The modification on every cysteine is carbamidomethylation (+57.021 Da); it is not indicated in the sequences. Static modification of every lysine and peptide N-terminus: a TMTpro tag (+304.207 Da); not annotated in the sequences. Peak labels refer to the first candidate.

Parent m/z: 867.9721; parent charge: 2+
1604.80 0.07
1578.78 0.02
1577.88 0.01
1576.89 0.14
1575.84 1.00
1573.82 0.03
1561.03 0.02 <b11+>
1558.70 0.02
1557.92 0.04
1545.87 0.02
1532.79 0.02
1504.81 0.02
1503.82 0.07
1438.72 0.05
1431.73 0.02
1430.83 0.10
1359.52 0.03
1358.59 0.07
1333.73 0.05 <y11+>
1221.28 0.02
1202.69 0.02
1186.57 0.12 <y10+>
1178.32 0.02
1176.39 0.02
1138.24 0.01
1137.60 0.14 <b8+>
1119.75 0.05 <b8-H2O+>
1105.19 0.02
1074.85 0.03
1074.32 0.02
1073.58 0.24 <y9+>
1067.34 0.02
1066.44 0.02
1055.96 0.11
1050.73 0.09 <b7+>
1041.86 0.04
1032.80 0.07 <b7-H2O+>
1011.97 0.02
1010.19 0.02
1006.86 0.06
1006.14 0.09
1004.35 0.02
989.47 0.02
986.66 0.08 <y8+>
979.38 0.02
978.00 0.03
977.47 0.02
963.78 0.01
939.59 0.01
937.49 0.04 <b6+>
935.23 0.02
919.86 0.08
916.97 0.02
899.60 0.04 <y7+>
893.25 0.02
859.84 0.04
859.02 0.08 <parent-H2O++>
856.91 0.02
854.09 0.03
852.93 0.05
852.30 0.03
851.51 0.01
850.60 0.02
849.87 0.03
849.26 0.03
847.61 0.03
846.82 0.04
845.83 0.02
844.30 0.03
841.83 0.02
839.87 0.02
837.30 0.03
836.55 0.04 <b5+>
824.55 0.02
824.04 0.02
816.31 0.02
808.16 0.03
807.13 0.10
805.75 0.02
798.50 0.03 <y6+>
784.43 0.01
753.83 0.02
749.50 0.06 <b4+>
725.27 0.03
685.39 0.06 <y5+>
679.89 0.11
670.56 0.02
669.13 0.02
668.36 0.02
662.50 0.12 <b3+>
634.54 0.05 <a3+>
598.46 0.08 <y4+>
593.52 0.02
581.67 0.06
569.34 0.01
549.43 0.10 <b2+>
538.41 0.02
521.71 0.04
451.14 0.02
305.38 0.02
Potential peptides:
* PFLSSTISPYYR	99%
Elemental formula: C76[13C]7H124N16[15N]2O22 | Calculated monoisotopic mass: 1733.9313 Da | Precursor mass error: -1.0 ppm | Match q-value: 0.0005 | Source protein: Alpha-crystallin A chain (Cryaa, P24622) | Species: Mus musculus | Cleavage: one end was not made by the enzyme | Order not shown by the fragments: P9-Y11

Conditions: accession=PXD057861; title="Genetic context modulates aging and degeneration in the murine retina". The sample was sourced from Mus musculus. Experimental condition: material: retina; mixed conditions: nine mouse strains at 4, 12 and 18 months, both sexes, plus pooled carrier channel. Peptides were generated by digestion with trypsin. Instrument: Orbitrap Eclipse (fragmentation by CID). Fragment tolerance: 0.5 m/z.